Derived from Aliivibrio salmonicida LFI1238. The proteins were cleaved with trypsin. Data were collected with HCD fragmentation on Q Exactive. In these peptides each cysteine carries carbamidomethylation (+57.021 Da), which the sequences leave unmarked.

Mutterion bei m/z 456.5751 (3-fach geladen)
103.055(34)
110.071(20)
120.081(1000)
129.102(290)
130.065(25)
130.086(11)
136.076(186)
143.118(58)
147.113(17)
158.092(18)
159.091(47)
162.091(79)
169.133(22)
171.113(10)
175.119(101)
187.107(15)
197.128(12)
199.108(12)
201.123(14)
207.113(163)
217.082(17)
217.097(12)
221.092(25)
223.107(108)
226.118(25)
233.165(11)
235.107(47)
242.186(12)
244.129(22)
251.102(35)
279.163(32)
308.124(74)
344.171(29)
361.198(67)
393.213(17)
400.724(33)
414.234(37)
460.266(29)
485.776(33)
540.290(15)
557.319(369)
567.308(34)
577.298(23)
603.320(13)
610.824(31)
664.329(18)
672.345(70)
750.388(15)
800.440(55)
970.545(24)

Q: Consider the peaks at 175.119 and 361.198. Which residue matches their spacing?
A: Difference 186.079, in line with tryptophan (W) (residue mass 186.079).

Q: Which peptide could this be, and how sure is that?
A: FSYGIKDPVWR, 99%

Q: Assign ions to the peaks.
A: 175.119 (y1) | 361.198 (y2) | 460.266 (y3) | 557.319 (y4) | 279.163 (y4++) | 672.345 (y5) | 800.440 (y6) | 400.724 (y6++) | 970.545 (y8) | 485.776 (y8++) | 567.308 (y9++) | 610.824 (y10++) | 235.107 (b2) | 158.092 (y1-NH3) | 344.171 (y2-NH3) | 540.290 (y4-NH3) | 217.097 (b2-H2O) | 207.113 (a2) | 143.118 (GI-CO internal) | 169.133 (PV-CO internal) | 171.113 (GI internal) | 197.128 (PV internal) | 221.092 (YG internal) | 223.107 (SY-CO internal) | 242.186 (IK internal) | 244.129 (KD internal) | 251.102 (SY internal) | 308.124 (SYG internal) | 414.234 (GIKD internal) | 120.081 (imm(F)) | 136.076 (imm(Y)) | 159.091 (imm(W))

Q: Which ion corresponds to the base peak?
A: The m/z 120.081 peak is imm(F), meaning the immonium ion of phenylalanine.

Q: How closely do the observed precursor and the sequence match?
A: That is an error of +0.1 ppm, since the calculated m/z is 456.5751.

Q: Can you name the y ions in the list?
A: y1, y2, y3, y4, y5, y6, y8, y9 and y10.

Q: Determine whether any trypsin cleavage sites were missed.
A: The peptide has 1, after K6.